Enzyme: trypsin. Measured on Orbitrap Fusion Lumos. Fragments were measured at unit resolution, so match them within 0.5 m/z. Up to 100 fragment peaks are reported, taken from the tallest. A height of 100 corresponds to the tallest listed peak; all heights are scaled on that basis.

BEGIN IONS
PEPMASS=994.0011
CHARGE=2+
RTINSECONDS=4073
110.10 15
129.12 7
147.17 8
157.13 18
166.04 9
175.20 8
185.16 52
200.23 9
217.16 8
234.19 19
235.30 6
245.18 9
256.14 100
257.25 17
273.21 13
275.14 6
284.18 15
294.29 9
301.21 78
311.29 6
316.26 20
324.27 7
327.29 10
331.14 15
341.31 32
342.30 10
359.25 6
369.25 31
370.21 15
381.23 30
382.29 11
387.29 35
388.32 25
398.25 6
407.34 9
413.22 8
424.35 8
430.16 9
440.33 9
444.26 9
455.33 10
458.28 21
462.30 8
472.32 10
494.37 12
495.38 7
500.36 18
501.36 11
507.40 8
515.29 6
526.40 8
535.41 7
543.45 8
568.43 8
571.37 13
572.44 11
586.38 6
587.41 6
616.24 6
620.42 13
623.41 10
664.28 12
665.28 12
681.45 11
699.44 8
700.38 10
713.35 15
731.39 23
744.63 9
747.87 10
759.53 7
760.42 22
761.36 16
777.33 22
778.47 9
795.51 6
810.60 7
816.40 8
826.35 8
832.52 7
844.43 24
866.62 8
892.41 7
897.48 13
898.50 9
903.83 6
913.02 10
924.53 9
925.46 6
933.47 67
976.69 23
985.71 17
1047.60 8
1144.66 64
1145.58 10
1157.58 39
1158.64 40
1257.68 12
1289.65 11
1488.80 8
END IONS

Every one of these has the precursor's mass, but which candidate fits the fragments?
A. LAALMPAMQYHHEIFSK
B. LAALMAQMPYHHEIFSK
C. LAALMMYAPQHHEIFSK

LAALMAQMPYHHEIFSK (B).

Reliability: 0.99
Fragment matches: {"110.10": "immonium H", "129.12": "y1-H2O", "147.17": "y1", "157.13": "a2", "185.16": "b2", "217.16": "y2-NH3", "234.19": "y2", "256.14": "b3", "341.31": "a4", "369.25": "b4", "381.23": "y3", "382.29": "y3 isotope", "472.32": "a5", "494.37": "y4", "500.36": "b5", "543.45": "a6", "571.37": "b6", "623.41": "y5", "681.45": "b7-H2O", "699.44": "b7", "744.63": "y12^2+", "760.42": "y6", "866.62": "y14^2+", "897.48": "y7", "898.50": "y7 isotope", "1157.58": "y9"}